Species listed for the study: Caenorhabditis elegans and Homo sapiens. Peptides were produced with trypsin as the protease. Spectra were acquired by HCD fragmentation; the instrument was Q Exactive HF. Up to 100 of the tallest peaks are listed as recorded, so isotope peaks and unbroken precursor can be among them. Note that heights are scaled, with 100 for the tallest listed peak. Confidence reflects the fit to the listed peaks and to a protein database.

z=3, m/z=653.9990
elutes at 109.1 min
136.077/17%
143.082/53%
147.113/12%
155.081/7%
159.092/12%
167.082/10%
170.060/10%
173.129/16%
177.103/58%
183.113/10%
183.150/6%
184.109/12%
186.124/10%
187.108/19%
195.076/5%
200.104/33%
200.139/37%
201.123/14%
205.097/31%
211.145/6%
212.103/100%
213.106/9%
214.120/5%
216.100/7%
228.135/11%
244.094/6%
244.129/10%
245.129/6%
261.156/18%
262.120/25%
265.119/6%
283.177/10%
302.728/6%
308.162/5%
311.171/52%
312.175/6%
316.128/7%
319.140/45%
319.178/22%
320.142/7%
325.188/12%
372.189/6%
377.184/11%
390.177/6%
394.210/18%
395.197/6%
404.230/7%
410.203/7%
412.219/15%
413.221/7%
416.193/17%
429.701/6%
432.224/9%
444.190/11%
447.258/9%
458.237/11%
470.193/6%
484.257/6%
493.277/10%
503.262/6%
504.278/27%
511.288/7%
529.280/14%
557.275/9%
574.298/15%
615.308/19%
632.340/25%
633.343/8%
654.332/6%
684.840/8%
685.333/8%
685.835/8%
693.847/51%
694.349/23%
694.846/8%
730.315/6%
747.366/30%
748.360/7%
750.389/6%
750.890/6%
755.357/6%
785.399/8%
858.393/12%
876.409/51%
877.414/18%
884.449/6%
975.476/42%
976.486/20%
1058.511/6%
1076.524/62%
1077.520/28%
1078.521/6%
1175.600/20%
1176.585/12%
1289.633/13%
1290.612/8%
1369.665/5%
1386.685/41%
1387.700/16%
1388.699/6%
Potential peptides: {"AAGFNLPNVTVEDQGK(+58.01)NK": "more likely than not"}
Neutral mass: 1958.975 Da
Assignments: 147.113 is y1 +K | 261.156 is y2 +N | 447.258 is y3 +K(+58.01) | 504.278 is y4 +G | 632.340 is y5 +Q | 747.366 is y6 +D | 876.409 is y7 +E | 975.476 is y8 +V | 1076.524 is y9 +T | 1175.600 is y10 +V | 1289.633 is y11 +N | 1386.685 is y12 +P | 693.847 is y12++ | 750.389 is y13++ +L | 143.082 is b2 +AA | 200.104 is b3 +G | 574.298 is b6 +FNL | 785.399 is b8 +PN | 244.129 is y2-NH3 | 615.308 is y5-NH3 | 308.162 is y5-NH3++ | 858.393 is y7-H2O | 429.701 is y7-H2O++ | 1058.511 is y9-H2O | 1369.665 is y12-NH3 | 684.840 is y12-H2O++ | 685.333 is y12-NH3++ | 444.190 is b5-NH3 | 557.275 is b6-NH3 | 173.129 is internal VT-CO | 177.103 is internal GF-CO | 183.113 is internal VT-H2O | 183.150 is internal LP-CO | 184.109 is internal PN-CO | 186.124 is internal NV-CO | 200.139 is internal NL-CO | 201.123 is internal VT | 205.097 is internal GF | 211.145 is internal LP | 212.103 is internal PN | 214.120 is internal NV | 216.100 is internal DQ-CO | 228.135 is internal NL | 244.094 is internal DQ | 262.120 is internal FN | 311.171 is internal PNV | 319.140 is internal GFN | 325.188 is internal NLP | 372.189 is internal QGK(+58.01) | 390.177 is internal AGFN | 412.219 is internal PNVT | 432.224 is internal GFNL | 511.288 is internal PNVTV | 213.106 is internal PN iso1 | 312.175 is internal PNV iso1 | 320.142 is internal GFN iso1 | 413.221 is internal PNVT iso1 | 633.343 is y5 iso1 | 685.835 is y12-NH3++ iso1 | 694.349 is y12++ iso1 | 694.846 is y12++ iso2 | 750.890 is y13++ iso1 | 877.414 is y7 iso1 | 976.486 is y8 iso1 | 1077.520 is y9 iso1 | 1078.521 is y9 iso2 | 1387.700 is y12 iso1 | 1388.699 is y12 iso2